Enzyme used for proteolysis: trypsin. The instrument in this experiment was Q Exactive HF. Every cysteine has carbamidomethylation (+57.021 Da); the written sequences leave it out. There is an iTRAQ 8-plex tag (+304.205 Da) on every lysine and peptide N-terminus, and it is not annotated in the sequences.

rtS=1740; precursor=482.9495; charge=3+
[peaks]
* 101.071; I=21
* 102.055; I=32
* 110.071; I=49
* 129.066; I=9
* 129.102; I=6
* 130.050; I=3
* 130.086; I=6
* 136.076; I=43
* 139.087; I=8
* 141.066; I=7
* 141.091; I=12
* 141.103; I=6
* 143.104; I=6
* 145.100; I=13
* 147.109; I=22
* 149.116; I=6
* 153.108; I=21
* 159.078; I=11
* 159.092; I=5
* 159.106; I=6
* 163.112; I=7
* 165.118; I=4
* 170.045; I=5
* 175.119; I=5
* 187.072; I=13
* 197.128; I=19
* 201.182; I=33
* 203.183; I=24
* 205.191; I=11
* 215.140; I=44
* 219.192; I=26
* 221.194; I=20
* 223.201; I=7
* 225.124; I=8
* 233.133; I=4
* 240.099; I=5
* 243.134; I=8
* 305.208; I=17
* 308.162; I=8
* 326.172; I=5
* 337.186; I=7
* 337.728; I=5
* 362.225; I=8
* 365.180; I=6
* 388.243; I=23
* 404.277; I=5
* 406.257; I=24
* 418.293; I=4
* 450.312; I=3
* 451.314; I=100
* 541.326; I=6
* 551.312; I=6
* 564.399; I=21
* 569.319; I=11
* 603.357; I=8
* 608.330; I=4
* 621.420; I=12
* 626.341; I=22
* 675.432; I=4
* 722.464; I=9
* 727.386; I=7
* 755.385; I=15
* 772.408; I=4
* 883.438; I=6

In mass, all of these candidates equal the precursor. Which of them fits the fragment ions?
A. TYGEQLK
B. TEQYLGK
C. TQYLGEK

A
The b and y ion matches total 7 for A, 3 for B and 2 for C.

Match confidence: confident, 99%
Peaks accounted for: {"101.071": "immonium Q", "102.055": "immonium E", "136.076": "immonium Y", "305.208": "tag ion", "406.257": "b1+", "451.314": "y1+", "541.326": "a2+", "551.312": "b2-H2O+", "564.399": "y2+", "569.319": "b2+", "608.330": "b3-H2O+", "626.341": "b3+", "675.432": "y3-NH3+", "727.386": "a4+", "755.385": "b4+", "883.438": "b5+"}